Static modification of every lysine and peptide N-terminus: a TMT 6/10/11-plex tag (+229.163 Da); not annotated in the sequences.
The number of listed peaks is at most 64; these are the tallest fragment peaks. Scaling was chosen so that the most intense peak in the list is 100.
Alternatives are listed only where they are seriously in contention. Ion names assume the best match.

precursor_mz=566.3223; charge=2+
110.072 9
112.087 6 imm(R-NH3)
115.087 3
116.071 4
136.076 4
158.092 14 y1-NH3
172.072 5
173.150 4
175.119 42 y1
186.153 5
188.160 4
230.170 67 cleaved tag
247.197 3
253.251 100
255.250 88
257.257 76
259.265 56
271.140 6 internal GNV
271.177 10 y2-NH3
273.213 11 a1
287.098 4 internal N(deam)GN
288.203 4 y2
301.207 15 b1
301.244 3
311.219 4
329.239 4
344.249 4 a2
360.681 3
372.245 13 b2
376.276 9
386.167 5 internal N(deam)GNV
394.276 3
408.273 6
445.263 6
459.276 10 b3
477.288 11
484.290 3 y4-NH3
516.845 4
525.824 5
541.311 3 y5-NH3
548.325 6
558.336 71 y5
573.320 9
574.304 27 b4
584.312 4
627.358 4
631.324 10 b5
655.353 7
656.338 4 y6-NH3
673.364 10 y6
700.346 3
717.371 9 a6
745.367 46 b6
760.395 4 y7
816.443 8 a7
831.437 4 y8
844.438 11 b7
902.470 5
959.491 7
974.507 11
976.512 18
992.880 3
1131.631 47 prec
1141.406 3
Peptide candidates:
1) AASN(deam)GNVLR (confidence 99%)
Chemical formula: C44[13C]4H83N14[15N]O16 | Monoisotopic mass: 1130.6247 Da | Precursor mass error: +4.7 ppm | Share of listed intensity explained: 48% | Protein match: Homoserine dehydrogenase (KIW84_053268, A0A9D4WQ07) | Species: Pisum sativum

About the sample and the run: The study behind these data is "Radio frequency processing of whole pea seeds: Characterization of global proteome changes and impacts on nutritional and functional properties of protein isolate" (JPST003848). Source organism: Lathyrus oleraceus subsp. oleraceus. Recorded for this sample: material: seed protein isolate. Proteolytic enzyme: trypsin. The experiment used Q Exactive as its mass spectrometer.